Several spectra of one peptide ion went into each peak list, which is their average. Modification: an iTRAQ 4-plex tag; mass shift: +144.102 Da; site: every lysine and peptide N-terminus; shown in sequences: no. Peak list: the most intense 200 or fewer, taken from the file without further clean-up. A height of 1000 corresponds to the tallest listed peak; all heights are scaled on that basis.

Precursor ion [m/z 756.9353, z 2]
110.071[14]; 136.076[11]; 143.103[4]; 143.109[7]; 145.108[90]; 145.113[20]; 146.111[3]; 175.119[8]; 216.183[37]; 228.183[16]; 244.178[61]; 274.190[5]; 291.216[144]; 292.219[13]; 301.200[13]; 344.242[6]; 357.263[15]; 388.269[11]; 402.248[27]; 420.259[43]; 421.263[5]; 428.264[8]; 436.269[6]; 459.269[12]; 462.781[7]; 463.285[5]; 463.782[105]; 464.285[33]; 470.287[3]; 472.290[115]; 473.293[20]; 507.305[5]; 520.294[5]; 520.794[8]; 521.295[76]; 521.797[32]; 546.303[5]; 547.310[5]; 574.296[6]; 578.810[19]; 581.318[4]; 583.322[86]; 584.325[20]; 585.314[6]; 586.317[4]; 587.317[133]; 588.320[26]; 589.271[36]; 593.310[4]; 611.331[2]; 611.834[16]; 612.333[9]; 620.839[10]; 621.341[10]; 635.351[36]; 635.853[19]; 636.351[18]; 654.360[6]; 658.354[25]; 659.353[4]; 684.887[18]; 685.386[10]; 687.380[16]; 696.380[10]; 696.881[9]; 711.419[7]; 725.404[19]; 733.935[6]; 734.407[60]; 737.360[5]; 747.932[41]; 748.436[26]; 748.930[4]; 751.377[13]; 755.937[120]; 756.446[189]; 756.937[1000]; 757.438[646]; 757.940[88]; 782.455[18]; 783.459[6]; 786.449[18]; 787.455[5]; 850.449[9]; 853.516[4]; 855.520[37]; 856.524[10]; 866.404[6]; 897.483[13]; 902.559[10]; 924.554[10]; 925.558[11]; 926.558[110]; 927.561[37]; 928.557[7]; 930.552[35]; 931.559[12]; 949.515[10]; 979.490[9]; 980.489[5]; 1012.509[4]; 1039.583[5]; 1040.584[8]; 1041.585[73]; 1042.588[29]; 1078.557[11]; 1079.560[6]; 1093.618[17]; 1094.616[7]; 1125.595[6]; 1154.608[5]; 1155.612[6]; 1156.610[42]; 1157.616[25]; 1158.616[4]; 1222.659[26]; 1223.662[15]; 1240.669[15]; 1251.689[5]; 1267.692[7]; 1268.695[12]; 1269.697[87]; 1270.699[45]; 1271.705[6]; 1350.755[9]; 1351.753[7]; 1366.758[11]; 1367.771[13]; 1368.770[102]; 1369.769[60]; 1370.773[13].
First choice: VLDDAKYEK [99%]
Monoisotopic mass: 1511.8561 Da
Share of listed intensity explained: 77%
Cleavages seen: 8 of 8
Residues whose order the peaks leave open: none
Matched peaks: 291.216 (y1), 420.259 (y2), 583.322 (y3), 855.520 (y4), 428.264 (y4²⁺), 926.558 (y5), 463.782 (y5²⁺), 1041.585 (y6), 521.295 (y6²⁺), 1156.610 (y7), 578.810 (y7²⁺), 1269.697 (y8), 635.351 (y8²⁺), 244.178 (b1), 357.263 (b2), 472.290 (b3), 587.317 (b4), 658.354 (b5), 930.552 (b6), 1093.618 (b7), 1222.659 (b8), 611.834 (b8²⁺), 274.190 (y1-NH3), 402.248 (y2-H2O), 1251.689 (y8-H2O), 216.183 (a1), 902.559 (a6), 747.932 (precursor-H2O²⁺), 756.937 (precursor²⁺), 344.242 (int. AK), 436.269 (int. KY), 459.269 (int. DAK), 507.305 (int. AKY), 574.296 (int. DDAK), 636.351 (int. AKYE), 136.076 (immonium Y), 145.108 (intact tag), 146.111 (intact tag+i), 292.219 (y1+i), 421.263 (y2+i), 464.285 (y5²⁺+i), 473.293 (b3+i), 521.797 (y6²⁺+i), 584.325 (y3+i), 588.320 (b4+i), 612.333 (b8²⁺+i), 635.853 (y8²⁺+i), 659.353 (b5+i), 748.436 (precursor-H2O²⁺+i), 748.930 (precursor-H2O²⁺+2i), 757.438 (precursor²⁺+i), 757.940 (precursor²⁺+2i), 856.524 (y4+i), 927.561 (y5+i), 928.557 (y5+2i), 931.559 (b6+i), 1042.588 (y6+i), 1094.616 (b7+i), 1157.616 (y7+i), 1158.616 (y7+2i), 1223.662 (b8+i), 1270.699 (y8+i), 1271.705 (y8+2i)

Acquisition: The material is from Plasmodium falciparum. Fragmentation used: HCD.